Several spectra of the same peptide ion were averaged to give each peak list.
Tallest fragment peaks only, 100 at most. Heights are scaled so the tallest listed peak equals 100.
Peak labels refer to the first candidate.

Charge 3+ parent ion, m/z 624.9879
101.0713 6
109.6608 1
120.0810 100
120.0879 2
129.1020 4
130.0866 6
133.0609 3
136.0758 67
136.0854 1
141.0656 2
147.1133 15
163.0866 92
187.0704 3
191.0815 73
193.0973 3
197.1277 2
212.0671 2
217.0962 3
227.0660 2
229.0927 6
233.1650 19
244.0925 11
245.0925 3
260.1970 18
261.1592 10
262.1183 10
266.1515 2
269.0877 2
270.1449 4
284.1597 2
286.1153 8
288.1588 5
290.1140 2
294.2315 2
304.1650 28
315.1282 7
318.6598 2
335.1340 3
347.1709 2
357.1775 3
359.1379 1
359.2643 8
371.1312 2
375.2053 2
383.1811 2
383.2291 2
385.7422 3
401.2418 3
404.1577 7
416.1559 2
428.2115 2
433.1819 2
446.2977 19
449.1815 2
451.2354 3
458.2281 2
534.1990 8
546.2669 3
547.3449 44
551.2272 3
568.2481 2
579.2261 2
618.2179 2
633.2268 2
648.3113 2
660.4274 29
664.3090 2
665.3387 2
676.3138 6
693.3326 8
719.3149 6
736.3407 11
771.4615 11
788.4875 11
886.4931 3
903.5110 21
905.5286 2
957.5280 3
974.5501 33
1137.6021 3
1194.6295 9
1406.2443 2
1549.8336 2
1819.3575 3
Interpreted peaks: imm(Q) at 101.0713, imm(F) at 120.0810, y1-H2O+ at 129.1020, y1-NH3+ at 130.0866, imm(Y) at 136.0758, y1+ at 147.1133, a1+ at 163.0866, int(AD) at 187.0704, b1+ at 191.0815, int(NN) at 229.0927, int(LF-CO) at 233.1650, int(DQ) at 244.0925, int(DQ) M+1 at 245.0925, y2+ at 260.1970, int(LF) at 261.1592, int(FN) at 262.1183, int(TSV-H2O) at 270.1449, int(NNG) at 286.1153, int(TSV) at 288.1588, b2+ at 304.1650, int(ADQ) at 315.1282, int(NGY) at 335.1340, int(DQI) at 357.1775, y3+ at 359.2643, int(LFN) at 375.2053, y7-H2O++ at 385.7422, int(ITSV) at 401.2418, int(ADQI) at 428.2115, int(FNNG) at 433.1819, y4+ at 446.2977, int(NNGY) at 449.1815, b3+ at 451.2354, int(DQIT) at 458.2281, y5+ at 547.3449, y6+ at 660.4274, b6-NH3+ at 719.3149, b6+ at 736.3407, y7-NH3+ at 771.4615, y7+ at 788.4875, y8-NH3+ at 886.4931, y8+ at 903.5110, y9-NH3+ at 957.5280, y9+ at 974.5501, y10+ at 1137.6021, y11+ at 1194.6295
Assignment: (carb)-FLFNNGYADQITSVLK 0.99
Modified residues: carbamylation on the N-terminus; Molecular formula: C86H129N21O26; Calculated mass: 1871.9418 Da; Bond coverage: 14 of 15; Protein match: Bifunctional aldehyde-alcohol dehydrogenase AdhE (adhE, P0A9Q7); Location: 489-504; Residues the ladder does not order: none

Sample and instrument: The specimen is from Escherichia coli. For these spectra the fragmentation method was HCD.